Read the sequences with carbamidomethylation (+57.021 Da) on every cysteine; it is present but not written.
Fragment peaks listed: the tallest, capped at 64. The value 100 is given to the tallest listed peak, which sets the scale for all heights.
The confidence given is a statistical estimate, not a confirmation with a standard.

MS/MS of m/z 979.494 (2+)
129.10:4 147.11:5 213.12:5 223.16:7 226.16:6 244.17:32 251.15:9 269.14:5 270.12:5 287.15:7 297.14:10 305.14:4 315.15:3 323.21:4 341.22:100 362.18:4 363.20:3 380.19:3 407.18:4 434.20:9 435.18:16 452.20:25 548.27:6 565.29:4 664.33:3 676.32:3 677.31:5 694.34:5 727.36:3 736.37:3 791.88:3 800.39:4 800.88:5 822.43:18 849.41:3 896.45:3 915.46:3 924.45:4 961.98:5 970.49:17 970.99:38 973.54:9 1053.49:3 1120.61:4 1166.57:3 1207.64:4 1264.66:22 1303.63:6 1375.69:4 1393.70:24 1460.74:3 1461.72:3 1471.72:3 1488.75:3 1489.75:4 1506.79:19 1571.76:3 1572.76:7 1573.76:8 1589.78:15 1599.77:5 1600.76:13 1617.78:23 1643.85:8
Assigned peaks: y1 +K = 147.11, y2 +P = 244.17, y3 +P = 341.22, y6 +ATE[Cation:Na] = 664.33, y9 +PVL = 973.54, y10 +F = 1120.61, y11 +S = 1207.64, y12 +G = 1264.66, y13 +E = 1393.70, y14 +L = 1506.79, y15 +H = 1643.85, y15++ = 822.43, y16++ +W = 915.46, b2 +QW = 315.15, b3 +H = 452.20, b4 +L = 565.29, b5 +E = 694.34, b14 = 1617.78, y1-H2O = 129.10, y2-H2O = 226.16, y3-H2O = 323.21, y13-H2O = 1375.69, y14-NH3 = 1489.75, b2-H2O = 297.14, b3-H2O = 434.20, b3-NH3 = 435.18, b4-NH3 = 548.27, b5-H2O = 676.32, b5-NH3 = 677.31, b14-H2O = 1599.77, b14-NH3 = 1600.76, b14-H2O++ = 800.39, b14-NH3++ = 800.88, b15-NH3++ = 849.41, a2 = 287.15, a14 = 1589.78, precursor-H2O++ = 970.49, precursor-NH3++ = 970.99, internal HL-CO = 223.16, internal HL = 251.15, internal HLE-H2O = 362.18, internal HLE = 380.19
Sequence: QWHLEGSFPVLATEPPK, carrying a sodium ion in place of a proton (+21.982 Da) at an undetermined site
Assignment confidence: 90%
Protein match: Beta-crystallin B1 (CRYBB1, P53674); Location: 236-252; Taxon: Homo sapiens; Observed mass: 1956.973 Da

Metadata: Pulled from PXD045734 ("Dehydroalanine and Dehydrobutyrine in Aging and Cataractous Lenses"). Source species: Homo sapiens. The proteins underwent trypsin digestion. Instrument: Q Exactive; fragmentation: HCD.